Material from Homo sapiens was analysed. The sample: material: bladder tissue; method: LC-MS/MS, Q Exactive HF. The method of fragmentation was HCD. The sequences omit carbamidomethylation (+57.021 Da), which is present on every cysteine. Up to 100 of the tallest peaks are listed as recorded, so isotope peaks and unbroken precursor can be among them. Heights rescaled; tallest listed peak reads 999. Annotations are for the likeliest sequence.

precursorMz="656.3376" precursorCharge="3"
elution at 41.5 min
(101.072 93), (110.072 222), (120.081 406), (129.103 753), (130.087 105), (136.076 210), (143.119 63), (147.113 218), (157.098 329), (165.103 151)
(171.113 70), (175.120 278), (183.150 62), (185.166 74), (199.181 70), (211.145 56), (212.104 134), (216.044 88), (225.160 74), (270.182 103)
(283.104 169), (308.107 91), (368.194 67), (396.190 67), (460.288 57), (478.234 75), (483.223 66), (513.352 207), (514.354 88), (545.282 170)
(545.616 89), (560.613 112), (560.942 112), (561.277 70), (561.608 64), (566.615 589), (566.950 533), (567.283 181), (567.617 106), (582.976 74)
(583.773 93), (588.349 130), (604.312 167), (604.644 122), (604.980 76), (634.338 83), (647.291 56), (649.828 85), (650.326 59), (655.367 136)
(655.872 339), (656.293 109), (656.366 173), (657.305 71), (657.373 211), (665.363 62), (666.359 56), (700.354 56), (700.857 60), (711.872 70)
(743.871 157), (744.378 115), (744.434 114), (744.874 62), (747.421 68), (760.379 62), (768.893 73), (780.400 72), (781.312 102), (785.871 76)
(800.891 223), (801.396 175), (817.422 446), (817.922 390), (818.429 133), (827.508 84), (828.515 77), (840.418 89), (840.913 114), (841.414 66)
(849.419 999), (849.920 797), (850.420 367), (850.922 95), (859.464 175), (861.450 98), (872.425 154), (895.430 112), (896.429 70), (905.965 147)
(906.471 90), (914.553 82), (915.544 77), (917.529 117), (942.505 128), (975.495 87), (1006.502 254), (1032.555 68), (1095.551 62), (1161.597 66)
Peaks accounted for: y1 at 147.113; y4 at 478.234; y5 at 634.338; y6 at 747.421; y8 at 917.529; y9 at 1032.555; y10 at 1161.597; y11^2 at 649.828; y12^2 at 700.354; y13^2 at 743.871; y14^2 at 800.891; y15^2 at 849.419; y15^3 at 566.615; y16^2 at 905.965; y16^3 at 604.312; b2 at 157.098; b3 at 270.182; y1-NH3 at 130.087; y13-CH4SO^2 at 711.872; y14-CH4SO^2 at 768.893; y15-CH4SO^2 at 817.422; y15-H2O^2 at 840.418; y15-NH3^2 at 840.913; a2 at 129.103; immonium H at 110.072; y15^3 isotope at 566.950; y15^3 2nd isotope at 567.283; y15^3 3rd isotope at 567.617; y16^3 isotope at 604.644; y16^3 2nd isotope at 604.980; y11^2 isotope at 650.326; y12^2 isotope at 700.857; y13^2 isotope at 744.378; y13^2 2nd isotope at 744.874; y14^2 isotope at 801.396; y15-CH4SO^2 isotope at 817.922; y15-CH4SO^2 2nd isotope at 818.429; y15-NH3^2 isotope at 841.414; y15^2 isotope at 849.920; y15^2 2nd isotope at 850.420; y15^2 3rd isotope at 850.922; y16^2 isotope at 906.471
First choice: GVLPNSTHEDGILRPSM(ox)K (confidence 99%)
Formula: C83H139N25O28S
Theoretical neutral mass: 1965.9942 Da
Mass error: -1.6 ppm
Explained intensity: 57%
Protein match: Tight junction protein 1 (TJP1, Q07157)
Neutral mass: 1965.991 Da
Order not fixed by the main ion series: G1-V2, G11-I12, P15-M17
Likely also present: FCM(ox)DGVQTALR (2+, m/z 657.30): y1 at 175.120; b2 at 308.107; y4 at 460.288; y5 at 588.349; y7 at 744.434; y8 at 859.464; y9 at 1006.502